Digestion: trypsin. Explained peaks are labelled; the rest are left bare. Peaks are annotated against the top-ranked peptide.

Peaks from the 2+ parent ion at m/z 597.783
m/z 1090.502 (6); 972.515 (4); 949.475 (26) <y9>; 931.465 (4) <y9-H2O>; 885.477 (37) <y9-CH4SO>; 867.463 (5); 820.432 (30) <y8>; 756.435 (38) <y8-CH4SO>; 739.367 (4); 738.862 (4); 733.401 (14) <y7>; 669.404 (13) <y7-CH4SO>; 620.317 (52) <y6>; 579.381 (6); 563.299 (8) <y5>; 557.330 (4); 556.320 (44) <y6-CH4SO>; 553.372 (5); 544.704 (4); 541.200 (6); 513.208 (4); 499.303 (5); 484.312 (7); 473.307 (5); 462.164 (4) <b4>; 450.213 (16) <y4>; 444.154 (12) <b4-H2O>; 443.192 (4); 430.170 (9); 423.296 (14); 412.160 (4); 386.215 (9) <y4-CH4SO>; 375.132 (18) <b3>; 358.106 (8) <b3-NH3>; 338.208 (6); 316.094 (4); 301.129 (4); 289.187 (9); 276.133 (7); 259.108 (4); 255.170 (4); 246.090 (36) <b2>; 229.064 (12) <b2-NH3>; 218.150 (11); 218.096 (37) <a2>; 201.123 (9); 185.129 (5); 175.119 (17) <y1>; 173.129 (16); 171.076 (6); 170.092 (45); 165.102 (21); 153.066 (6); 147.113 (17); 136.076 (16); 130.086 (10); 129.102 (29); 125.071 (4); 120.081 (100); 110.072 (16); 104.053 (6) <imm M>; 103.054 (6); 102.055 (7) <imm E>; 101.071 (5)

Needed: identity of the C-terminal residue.
Residue: arginine (R).

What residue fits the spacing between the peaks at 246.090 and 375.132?
The interval measures 129.042 and matches glutamate (E), residue mass 129.043.

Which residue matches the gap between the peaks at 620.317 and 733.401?
Measured gap 113.084 versus residue mass 113.084: a match to leucine or isoleucine (L/I).

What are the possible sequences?
NMESIGLGM[Oxidation]AR
Confidence: confident

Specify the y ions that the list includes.
y1, y4, y5, y6, y7, y8 and y9.

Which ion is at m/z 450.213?
The m/z 450.213 peak is y4, meaning the last 4 residues (GMAR), charge 1+.

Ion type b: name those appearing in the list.
b2, b3 and b4.